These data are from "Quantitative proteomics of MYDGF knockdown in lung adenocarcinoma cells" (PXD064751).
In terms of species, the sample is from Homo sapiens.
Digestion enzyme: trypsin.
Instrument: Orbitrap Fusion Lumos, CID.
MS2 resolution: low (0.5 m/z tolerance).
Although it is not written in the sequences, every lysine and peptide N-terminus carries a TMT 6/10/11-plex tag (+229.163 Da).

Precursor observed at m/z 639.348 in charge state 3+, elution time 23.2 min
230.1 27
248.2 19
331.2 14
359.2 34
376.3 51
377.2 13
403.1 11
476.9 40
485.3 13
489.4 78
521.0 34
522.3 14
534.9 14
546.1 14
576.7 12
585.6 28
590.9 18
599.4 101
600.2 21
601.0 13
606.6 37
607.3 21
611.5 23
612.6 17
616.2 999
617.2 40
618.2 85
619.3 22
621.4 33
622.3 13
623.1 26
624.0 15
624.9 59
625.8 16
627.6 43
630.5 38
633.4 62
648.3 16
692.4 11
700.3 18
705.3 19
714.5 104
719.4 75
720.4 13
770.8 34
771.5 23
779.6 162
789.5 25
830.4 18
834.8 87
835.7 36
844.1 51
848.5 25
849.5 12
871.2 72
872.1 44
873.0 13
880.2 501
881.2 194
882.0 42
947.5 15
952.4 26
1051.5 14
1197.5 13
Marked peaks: [(376.3, "y1 +K"), (489.4, "y2 +L"), (719.4, "y4 +TE"), (848.5, "y5 +E"), (947.5, "y6 +V"), (779.6, "y10²⁺"), (1197.5, "b7"), (599.4, "b7²⁺"), (714.5, "b9²⁺ +TE"), (952.4, "b5-NH3"), (377.2, "y1+i"), (720.4, "y4+i"), (849.5, "y5+i")]
Best match: EYRQM(diox)VETELK
Reliability: 0.85
Explained intensity: 18% | Bonds covered: 6 of 10 | Stretches of unproven order: Y2-M5, T8-E9